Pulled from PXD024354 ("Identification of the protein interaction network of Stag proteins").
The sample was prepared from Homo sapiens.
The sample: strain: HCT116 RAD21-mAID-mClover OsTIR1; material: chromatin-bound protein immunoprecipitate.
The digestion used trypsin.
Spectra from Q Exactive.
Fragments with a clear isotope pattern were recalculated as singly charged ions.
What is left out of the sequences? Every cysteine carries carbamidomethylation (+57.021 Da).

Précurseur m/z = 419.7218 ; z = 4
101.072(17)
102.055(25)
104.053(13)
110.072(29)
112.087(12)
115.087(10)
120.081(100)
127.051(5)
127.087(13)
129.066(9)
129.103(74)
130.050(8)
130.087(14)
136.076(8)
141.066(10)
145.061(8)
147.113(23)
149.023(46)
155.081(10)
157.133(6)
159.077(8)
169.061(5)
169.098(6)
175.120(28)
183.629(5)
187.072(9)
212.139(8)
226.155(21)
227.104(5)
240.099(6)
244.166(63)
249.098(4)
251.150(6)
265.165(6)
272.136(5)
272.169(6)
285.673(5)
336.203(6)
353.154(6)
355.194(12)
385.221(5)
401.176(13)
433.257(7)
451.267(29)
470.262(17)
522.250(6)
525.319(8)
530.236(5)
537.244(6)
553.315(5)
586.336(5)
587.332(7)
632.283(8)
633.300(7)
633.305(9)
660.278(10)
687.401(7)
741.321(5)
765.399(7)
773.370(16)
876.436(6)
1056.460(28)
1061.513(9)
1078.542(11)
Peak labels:
  147.11 y1
  244.17 y2
  765.40 y6
  1078.54 y9
  155.08 b2
  451.27 b5
  129.10 y1-H2O
  130.09 y1-NH3
  226.16 y2-H2O
  876.44 y7-NH3
  1061.51 y9-NH3
  265.17 b3-H2O
  433.26 b5-H2O
  127.09 a2
  101.07 imm. Q
  110.07 imm. H
  120.08 imm. F
Assignment: GPKPAFGQQHQQQPK - fairly high
Precursor mass error: -0.6 ppm; Matched intensity: 49%; Bond coverage: 6 of 14; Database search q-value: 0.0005; Protein: YLP motif-containing protein 1 (YLPM1, P49750); Taxon: Homo sapiens; Stretches of unproven order: G1-P2, K3-A5, G7-Q9, H10-Q13